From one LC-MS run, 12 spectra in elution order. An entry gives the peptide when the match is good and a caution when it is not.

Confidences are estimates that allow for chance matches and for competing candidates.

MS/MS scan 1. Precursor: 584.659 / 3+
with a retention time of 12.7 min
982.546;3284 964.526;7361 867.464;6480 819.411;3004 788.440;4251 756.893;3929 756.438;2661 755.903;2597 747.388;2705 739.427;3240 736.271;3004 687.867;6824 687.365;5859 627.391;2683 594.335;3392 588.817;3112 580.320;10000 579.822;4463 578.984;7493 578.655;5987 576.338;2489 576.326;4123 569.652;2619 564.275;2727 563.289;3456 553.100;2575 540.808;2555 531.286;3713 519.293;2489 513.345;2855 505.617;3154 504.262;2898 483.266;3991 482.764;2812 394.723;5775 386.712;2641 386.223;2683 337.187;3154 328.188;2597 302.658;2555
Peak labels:
513.345,y4
627.391,y5
756.438,y6
867.464,y7
964.526,y8
482.764,y8++
531.286,y9++
579.822,y10++
687.365,y12++
755.903,y13++
504.262,y13+++
594.335,b5
788.440,b7
394.723,b7++
563.289,b10++
747.388,y13-NH3++
576.326,b5-H2O
337.187,b6-H2O++
578.655,parent-H2O+++
578.984,parent-NH3+++
687.867,y12++ isotope
Top candidate: IKHNTPPPE[Dehydrated]ENPLRK (85%)
Precursor neutral mass: 1750.955 Da
Residues whose order the peaks leave open: I1-K2, N4-T5, P12-K15

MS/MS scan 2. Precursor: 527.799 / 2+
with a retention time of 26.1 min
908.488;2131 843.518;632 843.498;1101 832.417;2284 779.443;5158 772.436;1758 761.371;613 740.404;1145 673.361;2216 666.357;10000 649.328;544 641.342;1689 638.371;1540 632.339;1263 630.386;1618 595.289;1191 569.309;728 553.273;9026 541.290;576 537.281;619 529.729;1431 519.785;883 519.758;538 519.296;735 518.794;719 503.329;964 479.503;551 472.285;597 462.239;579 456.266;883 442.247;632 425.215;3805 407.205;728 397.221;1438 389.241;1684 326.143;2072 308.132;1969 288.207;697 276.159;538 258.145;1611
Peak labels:
276.159,y2
389.241,y3
630.386,y5
843.498,y7
326.143,b3
425.215,b4
553.273,b5
666.357,b6
779.443,b7
908.488,b8
258.145,y2-H2O
308.132,b3-H2O
407.205,b4-H2O
649.328,b6-NH3
397.221,a4
518.794,parent-H2O++
519.296,parent-H2O++ isotope
Top candidate: QT[Dehydrated]NVQLLEK (90%)
Precursor neutral mass: 1053.583 Da
Residues whose order the peaks leave open: Q1-T2

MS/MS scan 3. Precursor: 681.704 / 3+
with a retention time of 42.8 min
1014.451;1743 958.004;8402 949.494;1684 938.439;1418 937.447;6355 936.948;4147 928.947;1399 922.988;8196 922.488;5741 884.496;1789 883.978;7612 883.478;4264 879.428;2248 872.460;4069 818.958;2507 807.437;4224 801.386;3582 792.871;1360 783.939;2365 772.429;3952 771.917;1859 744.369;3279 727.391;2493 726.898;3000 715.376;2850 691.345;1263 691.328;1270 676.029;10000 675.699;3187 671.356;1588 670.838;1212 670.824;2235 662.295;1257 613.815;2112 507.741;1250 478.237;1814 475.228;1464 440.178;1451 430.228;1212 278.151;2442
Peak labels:
278.151,y2
478.237,y4
715.376,y12++
771.917,y13++
807.437,y14++
922.488,y16++
958.004,y17++
430.228,b4
726.898,b13++
818.958,b15++
883.478,b16++
949.494,y17-NH3++
675.699,parent-H2O+++
676.029,parent-NH3+++
883.978,b16++ isotope
922.988,y16++ isotope
Top candidate: KATEALNT[Formyl]IKPEQIAEMK (85%)
Precursor neutral mass: 2042.090 Da
Residues whose order the peaks leave open: T3-E4, N7-Q13, M17-K18

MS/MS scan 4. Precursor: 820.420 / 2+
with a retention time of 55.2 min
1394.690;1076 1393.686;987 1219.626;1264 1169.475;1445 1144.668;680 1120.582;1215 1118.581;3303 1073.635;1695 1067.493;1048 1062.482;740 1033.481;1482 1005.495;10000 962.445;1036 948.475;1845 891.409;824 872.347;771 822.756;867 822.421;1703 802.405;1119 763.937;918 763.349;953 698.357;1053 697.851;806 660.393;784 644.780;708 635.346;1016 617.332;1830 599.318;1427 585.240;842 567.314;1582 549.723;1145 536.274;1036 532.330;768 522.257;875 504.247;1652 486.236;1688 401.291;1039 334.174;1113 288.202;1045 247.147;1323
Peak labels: no ion series assigned
Top candidate: no reliable match
Precursor neutral mass: 1638.825 Da

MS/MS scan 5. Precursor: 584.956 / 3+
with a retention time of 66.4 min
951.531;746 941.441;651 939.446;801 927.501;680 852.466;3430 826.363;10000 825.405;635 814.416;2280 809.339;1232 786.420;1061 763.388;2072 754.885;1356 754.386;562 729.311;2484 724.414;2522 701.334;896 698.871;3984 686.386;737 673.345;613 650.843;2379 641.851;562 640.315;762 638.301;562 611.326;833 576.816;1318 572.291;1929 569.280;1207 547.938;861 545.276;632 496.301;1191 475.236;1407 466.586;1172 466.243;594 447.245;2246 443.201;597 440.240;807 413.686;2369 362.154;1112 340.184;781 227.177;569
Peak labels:
440.240,y3
569.280,y4
729.311,y5
826.363,y6
413.686,y6++
939.446,y7
475.236,b4
572.291,b5
814.416,b7
927.501,b8
809.339,y6-NH3
447.245,a4
786.420,a7
340.184,PLE internal
362.154,MT[Dehydrated]F internal
Top candidate: IMT[Dehydrated]FPLEIPC[Carbamidomethyl]EQHR (55%); else IMTFPLE[Dehydrated]IPC[Carbamidomethyl]EQHR (30%)
Precursor neutral mass: 1751.846 Da

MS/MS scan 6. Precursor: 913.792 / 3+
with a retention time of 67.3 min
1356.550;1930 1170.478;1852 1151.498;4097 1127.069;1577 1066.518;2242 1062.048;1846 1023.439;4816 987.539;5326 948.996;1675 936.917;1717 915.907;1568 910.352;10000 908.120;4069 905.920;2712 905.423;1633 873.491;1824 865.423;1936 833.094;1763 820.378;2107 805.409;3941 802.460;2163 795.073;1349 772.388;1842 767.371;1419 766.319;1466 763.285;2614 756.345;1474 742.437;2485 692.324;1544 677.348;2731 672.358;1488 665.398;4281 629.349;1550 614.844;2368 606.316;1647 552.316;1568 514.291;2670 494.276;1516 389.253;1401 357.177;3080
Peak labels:
389.253,y3
552.316,y4
665.398,y5
802.460,y6
873.491,y7
987.539,y8
494.276,y8++
614.844,y10++
672.358,y11++
795.073,y21+++
357.177,b3
756.345,b14++
820.378,b15++
908.120,parent-NH3+++
Top candidate: DQLIELSKGSLSSDQINAHIYTIR, carrying a calcium ion in place of two protons (+37.947 Da) at an undetermined site (40%)
Precursor neutral mass: 2738.354 Da

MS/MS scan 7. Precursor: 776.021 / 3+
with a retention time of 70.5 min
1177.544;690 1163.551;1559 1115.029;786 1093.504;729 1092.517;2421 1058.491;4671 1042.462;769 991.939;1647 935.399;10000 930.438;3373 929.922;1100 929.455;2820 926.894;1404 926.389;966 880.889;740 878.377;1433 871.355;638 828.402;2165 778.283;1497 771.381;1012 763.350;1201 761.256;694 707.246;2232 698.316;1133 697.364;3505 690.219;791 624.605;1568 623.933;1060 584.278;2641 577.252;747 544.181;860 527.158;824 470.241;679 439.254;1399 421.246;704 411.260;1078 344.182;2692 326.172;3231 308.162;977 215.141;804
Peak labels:
470.241,y4
584.278,y5
697.364,y6
828.402,y7
929.455,y8
1092.517,y9
1163.551,y10
1042.462,y18++
215.141,a2
411.260,LALP[Oxidation] internal
Top candidate: ELALP[Oxidation]EGC[Carbamidomethyl]NYAYTMLNDAHK (35%)
Precursor neutral mass: 2325.041 Da

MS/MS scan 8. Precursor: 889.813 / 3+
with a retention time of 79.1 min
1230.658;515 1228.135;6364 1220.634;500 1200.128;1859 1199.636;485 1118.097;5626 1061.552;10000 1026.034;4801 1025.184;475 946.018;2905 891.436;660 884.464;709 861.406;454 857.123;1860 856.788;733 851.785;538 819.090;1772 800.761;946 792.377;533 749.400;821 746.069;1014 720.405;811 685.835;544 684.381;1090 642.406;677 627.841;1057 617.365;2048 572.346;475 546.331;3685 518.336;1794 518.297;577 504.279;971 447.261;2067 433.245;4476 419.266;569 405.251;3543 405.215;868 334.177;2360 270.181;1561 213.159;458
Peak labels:
642.406,y5
627.841,y10++
213.159,b2
270.181,b3
433.245,b4
546.331,b5
617.365,b6
891.436,b8
1220.634,b11-H2O
405.251,a4
518.336,a5
334.177,LGY internal
405.215,GYIA internal
447.261,LGYI internal
Top candidate: VLGYIAC[Carbamidomethyl]NPHLATHNFVDLTRPR as its M+3 isotope (85%)
Precursor neutral mass: 2666.417 Da (M+3 peak)
Residues whose order the peaks leave open: V1-L2, C7-N8, P9-T13, H14-D18, L19-R23

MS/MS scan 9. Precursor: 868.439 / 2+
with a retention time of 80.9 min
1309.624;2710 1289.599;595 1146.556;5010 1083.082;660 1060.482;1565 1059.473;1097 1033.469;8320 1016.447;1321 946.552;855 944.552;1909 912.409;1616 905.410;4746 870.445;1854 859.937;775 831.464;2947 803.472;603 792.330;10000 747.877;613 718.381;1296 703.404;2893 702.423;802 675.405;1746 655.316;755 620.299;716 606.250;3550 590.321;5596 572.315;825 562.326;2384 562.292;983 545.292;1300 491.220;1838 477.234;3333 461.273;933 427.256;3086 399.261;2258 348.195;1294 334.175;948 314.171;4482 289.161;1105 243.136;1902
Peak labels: no ion series assigned
Top candidate: unassigned
Precursor neutral mass: 1734.863 Da

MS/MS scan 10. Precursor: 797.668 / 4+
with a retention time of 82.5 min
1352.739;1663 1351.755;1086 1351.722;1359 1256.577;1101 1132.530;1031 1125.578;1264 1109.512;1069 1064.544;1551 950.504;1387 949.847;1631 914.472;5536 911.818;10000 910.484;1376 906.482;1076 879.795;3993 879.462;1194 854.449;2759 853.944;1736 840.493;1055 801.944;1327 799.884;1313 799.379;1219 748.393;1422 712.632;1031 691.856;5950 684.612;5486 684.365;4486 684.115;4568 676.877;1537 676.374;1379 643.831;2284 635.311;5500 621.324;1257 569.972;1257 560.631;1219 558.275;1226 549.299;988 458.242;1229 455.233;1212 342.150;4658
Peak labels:
914.472,y7
676.374,y11++
911.818,y23+++
342.150,b3
455.233,b4
879.462,b23+++
676.877,y11++ isotope
Top candidate: C[Pyro-carbamidomethyl]VVLPPQWGTHQTVHLPNLLPQHEYLK (40%)
Precursor neutral mass: 3186.643 Da

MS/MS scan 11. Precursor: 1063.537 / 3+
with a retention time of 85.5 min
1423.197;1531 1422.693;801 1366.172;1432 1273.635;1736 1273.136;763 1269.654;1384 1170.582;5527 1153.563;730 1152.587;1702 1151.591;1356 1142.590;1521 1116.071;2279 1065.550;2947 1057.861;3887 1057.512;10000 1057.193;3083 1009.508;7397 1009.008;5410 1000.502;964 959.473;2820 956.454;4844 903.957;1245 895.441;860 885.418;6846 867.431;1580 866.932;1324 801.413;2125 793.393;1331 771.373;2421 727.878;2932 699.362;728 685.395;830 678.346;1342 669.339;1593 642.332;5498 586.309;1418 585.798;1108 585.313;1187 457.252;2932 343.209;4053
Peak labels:
343.209,y3
457.252,y4
585.313,y5
642.332,y6
771.373,y7
885.418,y8
956.454,y9
1057.512,y10
1170.582,y11
585.798,y11++
1269.654,y12
699.362,y13++
727.878,y14++
1366.172,y24++
1422.693,y25++
1152.587,b21++
1153.563,y11-NH3
1057.861,parent-NH3+++
1423.197,y25++ isotope
Top candidate: VSASIRPDEISE[Carbamidomethyl]VFM[Oxidation]GQVLTANEGQNPAR (20%); else VSASIRPDE[Carbamidomethyl]ISEVFM[Oxidation]GQVLTANEGQNPAR (20%); else VSASIRP[Oxidation]D[Carbamidomethyl]EISEVFMGQVLTANEGQNPAR (15%); else VSASIRPD[Carbamidomethyl]EISEVFM[Oxidation]GQVLTANEGQNPAR (10%)
Precursor neutral mass: 3187.589 Da

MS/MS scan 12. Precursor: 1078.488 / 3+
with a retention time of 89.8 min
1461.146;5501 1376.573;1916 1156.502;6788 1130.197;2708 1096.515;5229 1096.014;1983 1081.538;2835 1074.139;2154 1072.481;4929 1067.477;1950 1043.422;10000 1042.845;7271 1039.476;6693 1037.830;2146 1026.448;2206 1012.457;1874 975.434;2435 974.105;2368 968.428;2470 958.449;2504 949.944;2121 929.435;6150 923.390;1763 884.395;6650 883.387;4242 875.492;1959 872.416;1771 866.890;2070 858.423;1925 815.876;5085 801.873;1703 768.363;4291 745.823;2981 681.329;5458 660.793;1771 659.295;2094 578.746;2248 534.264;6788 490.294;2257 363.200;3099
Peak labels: no ion series assigned
Top candidate: no reliable match
Precursor neutral mass: 3232.442 Da

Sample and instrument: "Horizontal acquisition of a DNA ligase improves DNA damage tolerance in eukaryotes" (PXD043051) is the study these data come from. Taxonomy: Adineta vaga. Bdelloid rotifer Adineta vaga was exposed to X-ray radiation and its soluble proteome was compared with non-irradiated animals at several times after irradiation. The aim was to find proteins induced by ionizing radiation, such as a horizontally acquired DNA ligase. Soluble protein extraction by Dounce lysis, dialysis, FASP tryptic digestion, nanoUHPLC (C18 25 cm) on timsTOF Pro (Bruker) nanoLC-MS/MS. Sample details: material: whole animal soluble protein extract. The protease here was trypsin. Note that the instrument was timsTOF Pro.